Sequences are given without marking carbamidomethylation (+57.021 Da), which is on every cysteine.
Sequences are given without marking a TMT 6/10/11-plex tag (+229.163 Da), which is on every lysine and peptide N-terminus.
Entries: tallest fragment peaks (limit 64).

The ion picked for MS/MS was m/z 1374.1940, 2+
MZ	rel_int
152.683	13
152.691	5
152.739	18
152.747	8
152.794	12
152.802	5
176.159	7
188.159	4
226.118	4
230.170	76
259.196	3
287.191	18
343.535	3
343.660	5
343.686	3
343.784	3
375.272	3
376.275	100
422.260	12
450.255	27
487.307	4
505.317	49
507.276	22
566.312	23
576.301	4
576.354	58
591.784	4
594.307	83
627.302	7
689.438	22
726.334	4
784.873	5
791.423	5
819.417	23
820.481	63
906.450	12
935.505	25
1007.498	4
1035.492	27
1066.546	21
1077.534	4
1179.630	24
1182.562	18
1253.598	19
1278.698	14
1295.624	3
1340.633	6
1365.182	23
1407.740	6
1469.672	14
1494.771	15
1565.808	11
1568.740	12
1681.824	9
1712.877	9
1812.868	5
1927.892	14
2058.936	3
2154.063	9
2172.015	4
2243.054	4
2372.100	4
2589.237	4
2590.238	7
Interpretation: GYGSPQSEFASEVLMDMLAEK
Estimated confidence: 99%
PTMs: only the fixed ones; Chemical formula: C115[13C]8H193N25[15N]2O39S2; Calculated mass: 2746.3599 Da; Precursor error: +4.9 ppm; Matched intensity: 88%; Backbone bonds with an ion: 19 of 20; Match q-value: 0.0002; Observed mass: 2746.373 Da; Residues the ladder does not order: P5-Q6
Peak identities: 226.118 internal PQ | 230.170 tag ion | 259.196 a1 | 287.191 b1 | 376.275 y1 | 422.260 a2 | 450.255 b2 | 487.307 y2-H2O | 505.317 y2 | 507.276 b3 | 566.312 a4 | 576.301 b4-H2O | 576.354 y3 | 594.307 b4 | 689.438 y4 | 791.423 a6 | 819.417 b6 | 820.481 y5 | 906.450 b7 | 935.505 y6 | 1007.498 a8 | 1035.492 b8 | 1066.546 y7 | 1077.534 y17++ | 1179.630 y8 | 1182.562 b9 | 1253.598 b10 | 1278.698 y9 | 1340.633 b11 | 1365.182 p-H2O++ | 1407.740 y10 | 1469.672 b12 | 1494.771 y11 | 1565.808 y12 | 1568.740 b13 | 1681.824 b14 | 1712.877 y13 | 1812.868 b15 | 1927.892 b16 | 2058.936 b17 | 2154.063 y17 | 2172.015 b18 | 2243.054 b19 | 2372.100 b20

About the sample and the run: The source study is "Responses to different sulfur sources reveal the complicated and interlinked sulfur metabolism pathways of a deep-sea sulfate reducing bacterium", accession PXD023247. The sample analysed here came from Oceanidesulfovibrio marinus. Experimental condition: run type: fraction series; strain: CS1; material: cells. The protease here was trypsin. Measured on Q Exactive Plus (HCD).